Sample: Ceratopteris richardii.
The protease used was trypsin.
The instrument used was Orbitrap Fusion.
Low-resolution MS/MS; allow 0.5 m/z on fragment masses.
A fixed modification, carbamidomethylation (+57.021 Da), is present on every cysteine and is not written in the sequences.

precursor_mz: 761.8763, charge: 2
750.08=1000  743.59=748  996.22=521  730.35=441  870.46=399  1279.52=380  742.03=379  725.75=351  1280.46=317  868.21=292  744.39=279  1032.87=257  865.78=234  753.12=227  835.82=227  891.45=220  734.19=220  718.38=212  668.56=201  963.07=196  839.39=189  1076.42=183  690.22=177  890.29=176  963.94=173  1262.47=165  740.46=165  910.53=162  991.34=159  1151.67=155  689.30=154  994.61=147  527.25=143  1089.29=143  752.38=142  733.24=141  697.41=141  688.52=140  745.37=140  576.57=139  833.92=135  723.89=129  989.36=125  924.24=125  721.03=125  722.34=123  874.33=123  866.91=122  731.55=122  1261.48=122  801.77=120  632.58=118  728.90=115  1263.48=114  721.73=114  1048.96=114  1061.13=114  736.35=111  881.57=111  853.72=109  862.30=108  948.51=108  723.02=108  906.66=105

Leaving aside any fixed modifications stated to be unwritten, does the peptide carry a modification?
Yes, as follows: oxidation on M9.

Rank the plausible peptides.
FLDASVEAM(+15.99)ADIPK, probability 99%

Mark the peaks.
690.22 -> y6, 890.29 -> y8, 989.36 -> y9, 1076.42 -> y10, 1262.47 -> y12, 1279.52 -> b12, 1261.48 -> b12-H2O, 1263.48 -> y12 M+1, 1280.46 -> b12 M+1

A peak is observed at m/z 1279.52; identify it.
m/z 1279.52 is b12: the first 12 residues (FLDASVEAMADI), charge 1+.